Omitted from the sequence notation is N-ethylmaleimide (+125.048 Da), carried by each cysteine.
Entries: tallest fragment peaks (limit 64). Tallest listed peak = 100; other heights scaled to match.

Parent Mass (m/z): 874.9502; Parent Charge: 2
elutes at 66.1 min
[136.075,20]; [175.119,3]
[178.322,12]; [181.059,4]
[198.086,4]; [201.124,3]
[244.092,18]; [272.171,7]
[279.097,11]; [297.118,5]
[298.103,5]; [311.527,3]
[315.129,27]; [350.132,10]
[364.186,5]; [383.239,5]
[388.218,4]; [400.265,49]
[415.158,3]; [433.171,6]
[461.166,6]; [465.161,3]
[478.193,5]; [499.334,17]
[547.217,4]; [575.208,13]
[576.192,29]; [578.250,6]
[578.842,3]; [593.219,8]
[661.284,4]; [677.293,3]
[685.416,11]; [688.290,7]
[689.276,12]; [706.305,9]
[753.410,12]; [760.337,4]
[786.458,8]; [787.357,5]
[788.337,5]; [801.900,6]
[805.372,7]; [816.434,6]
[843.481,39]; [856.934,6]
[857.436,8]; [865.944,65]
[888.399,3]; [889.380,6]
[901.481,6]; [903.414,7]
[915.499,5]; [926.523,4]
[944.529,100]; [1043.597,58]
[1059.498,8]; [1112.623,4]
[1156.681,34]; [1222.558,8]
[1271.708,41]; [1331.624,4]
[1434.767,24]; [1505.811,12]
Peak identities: y3 +PRK 400.265, y4 +V 499.334, y5 +W 685.416, y6 +T 786.458, y7 +G 843.481, y8 +T 944.529, y9 +V 1043.597, y10 +L 1156.681, y10^2 578.842, y11 +D 1271.708, y12 +Y 1434.767, y13 +A 1505.811, y13^2 753.410, b2 +QD 244.092, b3 +A 315.129, b4 +Y 478.193, b5 +D 593.219, b6 +L 706.305, b7 +V 805.372, b14^2 801.900, y3-NH3 383.239, y8-H2O 926.523, b3-H2O 297.118, b3-NH3 298.103, b4-NH3 461.166, b5-H2O 575.208, b5-NH3 576.192, b6-H2O 688.290, b6-NH3 689.276, b7-H2O 787.357, b7-NH3 788.337, b8-H2O 888.399, b12-H2O 1331.624, parent-H2O^2 865.944, int VT 201.124, int YD 279.097, int DAY 350.132, int DAYD 465.161, immonium Y 136.075
Candidates:
1. QDAYDLVTGTWVPRK (high, 99%)
Monoisotopic mass: 1747.8893 Da
Precursor error: -2.0 ppm
Intensity explained: 84%
Cleavages seen: 12 of 14

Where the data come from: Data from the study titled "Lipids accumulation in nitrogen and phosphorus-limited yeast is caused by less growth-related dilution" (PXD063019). The study's record names Yarrowia lipolytica and Rhodotorula toruloides. Sample details: strain: IFO0880; material: cells; method: label-free data-dependent acquisition, Orbitrap Fusion Lumos. The peptides result from digestion with trypsin. Ions fragmented via HCD.